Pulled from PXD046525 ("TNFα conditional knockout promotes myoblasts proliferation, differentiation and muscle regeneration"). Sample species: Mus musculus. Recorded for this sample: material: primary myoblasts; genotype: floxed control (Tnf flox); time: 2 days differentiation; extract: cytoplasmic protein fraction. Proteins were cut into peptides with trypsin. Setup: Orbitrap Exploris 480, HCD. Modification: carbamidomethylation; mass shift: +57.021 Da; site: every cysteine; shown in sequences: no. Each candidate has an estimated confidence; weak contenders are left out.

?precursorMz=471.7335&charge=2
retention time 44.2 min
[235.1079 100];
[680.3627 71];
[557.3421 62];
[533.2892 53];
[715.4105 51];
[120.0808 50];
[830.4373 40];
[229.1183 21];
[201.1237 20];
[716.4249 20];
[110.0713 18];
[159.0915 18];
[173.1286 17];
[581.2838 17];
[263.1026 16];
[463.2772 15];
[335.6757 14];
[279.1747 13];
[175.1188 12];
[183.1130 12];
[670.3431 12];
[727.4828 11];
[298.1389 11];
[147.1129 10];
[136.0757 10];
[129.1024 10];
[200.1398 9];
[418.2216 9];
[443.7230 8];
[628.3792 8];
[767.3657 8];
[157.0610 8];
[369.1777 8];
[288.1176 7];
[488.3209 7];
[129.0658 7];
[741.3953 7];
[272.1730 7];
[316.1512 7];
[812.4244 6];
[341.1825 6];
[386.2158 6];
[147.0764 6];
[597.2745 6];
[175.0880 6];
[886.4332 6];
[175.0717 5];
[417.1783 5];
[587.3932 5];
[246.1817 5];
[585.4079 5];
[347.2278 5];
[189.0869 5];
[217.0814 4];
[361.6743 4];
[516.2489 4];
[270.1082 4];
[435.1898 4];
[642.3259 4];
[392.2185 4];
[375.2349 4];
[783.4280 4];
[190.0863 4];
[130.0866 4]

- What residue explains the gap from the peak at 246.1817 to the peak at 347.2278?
  Here the gap is 101.0461, a match for threonine (T) with its residue mass of 101.0477.

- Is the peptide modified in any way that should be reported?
  Negative.

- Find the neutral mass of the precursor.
  941.452 Da, i.e. (m/z − 1.00728) × 2.

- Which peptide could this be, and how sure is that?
  #1 DFFGETVK: 99%

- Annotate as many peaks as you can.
  120.0808: Imm-F
129.1024: y1-H2O
130.0866: y1-NH3
147.1129: y1
235.1079: a2
246.1817: y2
263.1026: b2
270.1082: int. GET-H2O
288.1176: int. GET
347.2278: y3
435.1898: int. FGET
533.2892: y5
680.3627: y6

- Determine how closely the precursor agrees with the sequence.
  From the calculated m/z, 471.7320, an error of +3.2 ppm follows.

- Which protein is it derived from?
  Glutathione S-transferase kappa 1 (Gstk1, Q9DCM2), residues 86 to 93.